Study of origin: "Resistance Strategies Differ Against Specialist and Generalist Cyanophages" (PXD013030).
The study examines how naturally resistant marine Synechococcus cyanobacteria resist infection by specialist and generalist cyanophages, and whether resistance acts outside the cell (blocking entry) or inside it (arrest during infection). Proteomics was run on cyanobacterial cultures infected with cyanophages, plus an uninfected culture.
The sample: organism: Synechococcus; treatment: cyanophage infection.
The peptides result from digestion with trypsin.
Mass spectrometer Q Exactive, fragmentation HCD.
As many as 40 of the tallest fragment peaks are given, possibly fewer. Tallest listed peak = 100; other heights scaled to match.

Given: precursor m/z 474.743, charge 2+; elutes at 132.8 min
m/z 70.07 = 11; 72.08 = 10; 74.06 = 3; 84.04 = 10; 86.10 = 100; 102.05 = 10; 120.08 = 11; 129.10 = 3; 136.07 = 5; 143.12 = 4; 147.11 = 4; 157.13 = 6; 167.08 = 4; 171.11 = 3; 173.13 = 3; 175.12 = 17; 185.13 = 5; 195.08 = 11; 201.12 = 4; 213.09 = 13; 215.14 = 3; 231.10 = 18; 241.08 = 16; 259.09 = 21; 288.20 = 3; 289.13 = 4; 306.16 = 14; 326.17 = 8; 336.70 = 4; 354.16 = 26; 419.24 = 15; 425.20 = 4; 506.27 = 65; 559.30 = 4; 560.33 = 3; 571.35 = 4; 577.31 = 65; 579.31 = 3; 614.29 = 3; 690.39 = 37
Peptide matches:
  EELASLMR: 99%
Mods: none | Formula: C39H69N11O14S | Measured neutral mass: 947.471 Da | Cleavage: one end was not made by the enzyme | Order not shown by the fragments: none
Annotation: y1 at 175.12 | y2 at 306.16 | y3 at 419.24 | y4 at 506.27 | y5 at 577.31 | y6 at 690.39 | b2 at 259.09 | y2-NH3 at 289.13 | y5-H2O at 559.30 | y6-H2O^2 at 336.70 | b2-H2O at 241.08 | b3-H2O at 354.16 | b4-H2O at 425.20 | a1 at 102.05 | a2 at 231.10 | int. LA-CO at 157.13 | int. SL-CO at 173.13 | int. LA at 185.13 | int. SL at 201.12 | imm(E-H2O) at 84.04 | imm(L/I) at 86.10